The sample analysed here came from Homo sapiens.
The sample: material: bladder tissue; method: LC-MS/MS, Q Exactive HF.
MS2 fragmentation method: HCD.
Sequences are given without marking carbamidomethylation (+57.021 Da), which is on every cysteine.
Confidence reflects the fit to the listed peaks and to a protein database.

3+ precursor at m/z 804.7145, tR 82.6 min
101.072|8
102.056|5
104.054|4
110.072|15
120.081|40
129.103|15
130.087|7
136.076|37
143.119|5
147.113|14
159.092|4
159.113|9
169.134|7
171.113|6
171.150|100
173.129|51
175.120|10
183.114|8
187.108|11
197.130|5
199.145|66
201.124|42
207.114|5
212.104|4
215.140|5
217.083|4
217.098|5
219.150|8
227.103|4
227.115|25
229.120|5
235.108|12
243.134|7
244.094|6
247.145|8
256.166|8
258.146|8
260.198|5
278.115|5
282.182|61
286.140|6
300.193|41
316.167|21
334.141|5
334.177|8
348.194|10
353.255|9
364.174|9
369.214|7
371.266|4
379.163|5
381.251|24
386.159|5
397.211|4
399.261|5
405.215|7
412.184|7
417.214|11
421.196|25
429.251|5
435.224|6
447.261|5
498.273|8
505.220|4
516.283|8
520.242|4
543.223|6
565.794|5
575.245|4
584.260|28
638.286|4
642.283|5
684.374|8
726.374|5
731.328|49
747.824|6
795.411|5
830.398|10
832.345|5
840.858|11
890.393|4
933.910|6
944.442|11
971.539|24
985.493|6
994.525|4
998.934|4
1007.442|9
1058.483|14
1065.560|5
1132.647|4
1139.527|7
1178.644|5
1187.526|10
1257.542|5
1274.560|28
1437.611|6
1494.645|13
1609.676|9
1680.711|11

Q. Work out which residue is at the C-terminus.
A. That is alanine (A).

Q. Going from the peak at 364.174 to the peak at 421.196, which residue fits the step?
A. It works out to 57.022, which fits glycine (G) (residue mass 57.021).

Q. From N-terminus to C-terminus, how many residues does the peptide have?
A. Peptide length = 22 residues.

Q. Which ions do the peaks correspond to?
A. 171.150 -> a2+; 199.145 -> b2+; 282.182 -> b3-H2O+; 173.129 -> internal VT-CO; 731.328 -> y6+; 201.124 -> internal VT; 300.193 -> b3+; 120.081 -> imm F; 136.076 -> imm Y; 1274.560 -> y11+; 584.260 -> y5+; 421.196 -> y4+; 227.115 -> y2+; 381.251 -> b4-H2O+; 316.167 -> internal VFS-H2O; 110.072 -> imm H; 1058.483 -> y9+; 1494.645 -> y13+; 235.108 -> internal FS; 944.442 -> y8+; 187.108 -> internal SV; 1680.711 -> y15+; 840.858 -> y15++; 830.398 -> y7+; 1187.526 -> y10+; 348.194 -> internal TVF; 1609.676 -> y14+; 1007.442 -> y18++; 364.174 -> y3+; 159.113 -> internal SV-CO; 247.145 -> internal VF; 334.177 -> internal VFS; 183.114 -> internal VT-H2O; 258.146 -> internal SVA; 219.150 -> internal VF-CO; 405.215 -> internal FSVA; 244.094 -> internal EN; 171.113 -> internal VA; 286.140 -> internal VAD; 1437.611 -> y12+; 933.910 -> y17++; 747.824 -> y13++; 435.224 -> internal TVFS; 207.114 -> internal FS-CO; 1257.542 -> y11-NH3+; 399.261 -> b4+; 447.261 -> internal VTVF; 832.345 -> y15-NH3++; 143.119 -> internal VA-CO; 102.056 -> imm E; 217.098 -> internal FS-H2O; 505.220 -> internal FYGH; 890.393 -> y16++; 371.266 -> a4+; 998.934 -> y18-NH3++; 217.083 -> internal SE

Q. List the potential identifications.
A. VVTVFSVADGYSENNVFYGHHA
Est. probability: 0.99

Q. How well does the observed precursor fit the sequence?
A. Calc. m/z 804.7134, error +1.4 ppm.

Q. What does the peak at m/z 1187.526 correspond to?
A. Assignment for m/z 1187.526: y10+, i.e. the last 10 residues (ENNVFYGHHA), charge 1+.